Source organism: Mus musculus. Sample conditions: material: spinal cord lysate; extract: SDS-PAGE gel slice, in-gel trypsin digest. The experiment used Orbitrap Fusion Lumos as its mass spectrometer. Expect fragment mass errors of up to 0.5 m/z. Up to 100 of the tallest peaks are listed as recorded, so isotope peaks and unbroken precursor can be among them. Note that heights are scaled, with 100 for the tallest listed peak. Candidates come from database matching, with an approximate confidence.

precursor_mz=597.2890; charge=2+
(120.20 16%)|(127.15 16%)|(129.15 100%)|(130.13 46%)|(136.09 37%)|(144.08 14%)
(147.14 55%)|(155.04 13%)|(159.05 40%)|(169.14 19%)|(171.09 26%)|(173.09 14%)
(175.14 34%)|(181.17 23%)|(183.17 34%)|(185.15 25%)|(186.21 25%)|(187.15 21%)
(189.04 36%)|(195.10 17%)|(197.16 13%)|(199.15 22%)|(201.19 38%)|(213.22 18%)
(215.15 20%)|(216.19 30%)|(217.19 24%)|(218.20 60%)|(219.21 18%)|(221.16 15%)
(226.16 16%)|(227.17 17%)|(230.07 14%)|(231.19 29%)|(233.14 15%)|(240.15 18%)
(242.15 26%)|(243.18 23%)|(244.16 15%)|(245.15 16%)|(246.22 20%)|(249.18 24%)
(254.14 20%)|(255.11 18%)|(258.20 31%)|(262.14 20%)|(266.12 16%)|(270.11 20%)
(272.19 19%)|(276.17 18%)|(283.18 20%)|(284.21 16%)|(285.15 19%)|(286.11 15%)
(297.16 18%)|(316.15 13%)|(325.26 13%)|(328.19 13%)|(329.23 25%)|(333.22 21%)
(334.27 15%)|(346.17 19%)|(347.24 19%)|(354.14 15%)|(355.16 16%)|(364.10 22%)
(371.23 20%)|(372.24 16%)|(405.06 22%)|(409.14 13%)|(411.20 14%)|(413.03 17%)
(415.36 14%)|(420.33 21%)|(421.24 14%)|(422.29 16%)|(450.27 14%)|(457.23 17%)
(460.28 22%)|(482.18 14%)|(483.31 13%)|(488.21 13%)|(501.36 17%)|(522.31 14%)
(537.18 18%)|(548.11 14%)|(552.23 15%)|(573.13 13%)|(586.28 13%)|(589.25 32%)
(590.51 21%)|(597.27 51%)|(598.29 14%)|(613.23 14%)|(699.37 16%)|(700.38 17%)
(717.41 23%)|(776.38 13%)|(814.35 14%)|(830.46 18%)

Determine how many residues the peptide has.
Number of residues: 10.

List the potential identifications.
DTM[Oxidation]LQELEAK [secure]

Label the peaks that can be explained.
129.15: y1-H2O; 147.14: y1; 189.04: a2; 199.15: b2-H2O; 201.19: y2-NH3; 218.20: y2; 329.23: y3-H2O; 346.17: b3-H2O; 347.24: y3; 364.10: b3; 460.28: y4; 589.25: y5; 700.38: y6-NH3; 717.41: y6; 830.46: y7

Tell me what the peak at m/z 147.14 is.
Ion y1 is the peak at m/z 147.14: the last residue (K), charge 1+.

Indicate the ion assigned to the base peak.
The signal at m/z 129.15 corresponds to y1-H2O, namely the last residue (K), charge 1+ after loss of water.

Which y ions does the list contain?
y1, y2, y3, y4, y5, y6 and y7.

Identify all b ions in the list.
b3.